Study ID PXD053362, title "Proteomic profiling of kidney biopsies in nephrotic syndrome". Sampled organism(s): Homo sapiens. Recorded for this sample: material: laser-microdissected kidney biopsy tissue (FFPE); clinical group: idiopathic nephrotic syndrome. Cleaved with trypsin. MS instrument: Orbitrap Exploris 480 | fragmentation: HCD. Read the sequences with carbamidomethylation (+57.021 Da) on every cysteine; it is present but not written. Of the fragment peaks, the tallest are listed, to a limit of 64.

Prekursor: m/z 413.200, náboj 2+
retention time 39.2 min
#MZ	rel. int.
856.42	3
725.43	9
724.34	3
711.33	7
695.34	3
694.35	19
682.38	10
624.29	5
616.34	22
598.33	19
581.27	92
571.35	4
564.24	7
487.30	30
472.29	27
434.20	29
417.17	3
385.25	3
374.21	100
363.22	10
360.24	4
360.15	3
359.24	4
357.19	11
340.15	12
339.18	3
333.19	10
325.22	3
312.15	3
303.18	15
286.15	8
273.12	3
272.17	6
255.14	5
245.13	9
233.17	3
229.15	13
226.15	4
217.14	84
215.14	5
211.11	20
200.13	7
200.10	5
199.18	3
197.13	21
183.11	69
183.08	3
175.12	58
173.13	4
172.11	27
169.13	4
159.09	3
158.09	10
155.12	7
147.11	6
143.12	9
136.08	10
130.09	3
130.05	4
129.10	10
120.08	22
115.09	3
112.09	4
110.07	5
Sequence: MLFGSDR (95%)
Formula: C35H56N10O11S | Theoretical neutral mass: 824.3851 Da | Explained intensity: 37% | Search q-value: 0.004 | Organism: Homo sapiens | Observed mass: 824.385 Da
Labelled peaks: 112.09 (immonium R-NH3); 120.08 (immonium F); 158.09 (y(1)-NH3); 175.12 (y(1)); 217.14 (a(2)); 245.13 (b(2)); 273.12 (y(2)-NH3); 360.15 (y(3)-NH3); 417.17 (y(4)-NH3); 434.20 (y(4)); 564.24 (y(5)-NH3); 581.27 (y(5)); 694.35 (y(6))